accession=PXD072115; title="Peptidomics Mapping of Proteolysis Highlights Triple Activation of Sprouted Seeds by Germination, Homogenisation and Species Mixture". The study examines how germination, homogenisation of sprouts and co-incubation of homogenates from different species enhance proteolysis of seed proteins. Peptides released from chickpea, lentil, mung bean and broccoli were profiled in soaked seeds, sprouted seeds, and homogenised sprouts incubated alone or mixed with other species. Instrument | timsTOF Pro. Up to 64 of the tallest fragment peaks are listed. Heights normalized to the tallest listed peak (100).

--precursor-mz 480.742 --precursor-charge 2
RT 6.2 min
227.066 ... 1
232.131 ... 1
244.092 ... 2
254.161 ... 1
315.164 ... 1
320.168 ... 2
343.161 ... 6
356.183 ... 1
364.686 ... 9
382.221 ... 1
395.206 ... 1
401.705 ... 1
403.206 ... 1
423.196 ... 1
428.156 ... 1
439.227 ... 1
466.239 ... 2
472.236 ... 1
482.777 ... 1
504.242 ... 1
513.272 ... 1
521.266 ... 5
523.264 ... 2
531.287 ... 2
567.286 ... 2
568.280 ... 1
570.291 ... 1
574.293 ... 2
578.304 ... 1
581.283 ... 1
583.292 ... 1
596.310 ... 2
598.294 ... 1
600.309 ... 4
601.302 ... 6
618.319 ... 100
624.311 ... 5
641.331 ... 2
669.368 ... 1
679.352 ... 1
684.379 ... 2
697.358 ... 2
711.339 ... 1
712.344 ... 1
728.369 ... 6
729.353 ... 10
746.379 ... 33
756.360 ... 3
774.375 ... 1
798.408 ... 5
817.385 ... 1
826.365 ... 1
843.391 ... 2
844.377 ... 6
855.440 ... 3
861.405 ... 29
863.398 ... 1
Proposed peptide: VDQPRTTGS (confidence 99%)
Elemental formula: C38H65N13O16
Share of listed intensity explained: 81%
Cleavages seen: 8 of 8
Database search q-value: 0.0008
Source protein: Oleosin (LOC101488878, A0A1S2Y8R4)
Protein's organism: Cicer arietinum
Measured neutral mass: 959.469 Da
Peptide ends: one end was not made by the enzyme
Order not shown by the fragments: none
Assignments:
521.266 y(5)+
618.319 y(6)+
746.379 y(7)+
861.405 y(8)+
343.161 b(3)+
596.310 b(5)+
697.358 b(6)+
798.408 b(7)+
855.440 b(8)+
504.242 y(5)-NH3+
600.309 y(6)-H2O+
728.369 y(7)-H2O+
729.353 y(7)-NH3+
364.686 y(7)-H2O++
843.391 y(8)-H2O+
844.377 y(8)-NH3+
578.304 b(5)-H2O+
679.352 b(6)-H2O+
315.164 a(3)+
669.368 a(6)+
244.092 int. DQ
254.161 int. PR
382.221 int. QPR